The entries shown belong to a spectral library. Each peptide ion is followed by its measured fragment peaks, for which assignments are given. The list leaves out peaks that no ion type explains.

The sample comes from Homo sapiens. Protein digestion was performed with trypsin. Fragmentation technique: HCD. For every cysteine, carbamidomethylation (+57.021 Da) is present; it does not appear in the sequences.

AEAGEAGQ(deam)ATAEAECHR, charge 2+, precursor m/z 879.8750
1044.457 = 100 (y9), 1230.526 = 96 (y11), 973.421 = 89 (y8), 258.110 = 77 (int(EAG)), 175.120 = 64 (y1),
672.291 = 63 (y5), 1301.558 = 59 (y12), 801.337 = 56 (y6), 201.088 = 56 (b2), 872.371 = 53 (y7),
329.147 = 46 (b4), 779.838 = 36 (y15²⁺), 870.867 = 34 (precursor-H2O²⁺), 472.213 = 33 (y3), 1173.506 = 33 (y10),
651.286 = 27 (y12²⁺), 272.127 = 26 (b3), 458.193 = 23 (b5), 601.255 = 22 (y4), 173.094 = 22 (a2),
312.181 = 22 (y2), 440.180 = 21 (b5-H2O), 615.768 = 19 (y11²⁺), 529.228 = 18 (b6), 129.067 = 16 (int(AG)),
715.299 = 16 (b8), 187.073 = 15 (int(GE)), 770.831 = 15 (y15-H2O²⁺), 430.196 = 10 (a5), 744.311 = 8 (y14²⁺),
586.252 = 8 (b7), 158.094 = 8 (y1-NH3), 511.218 = 8 (b6-H2O)
How sure: near certain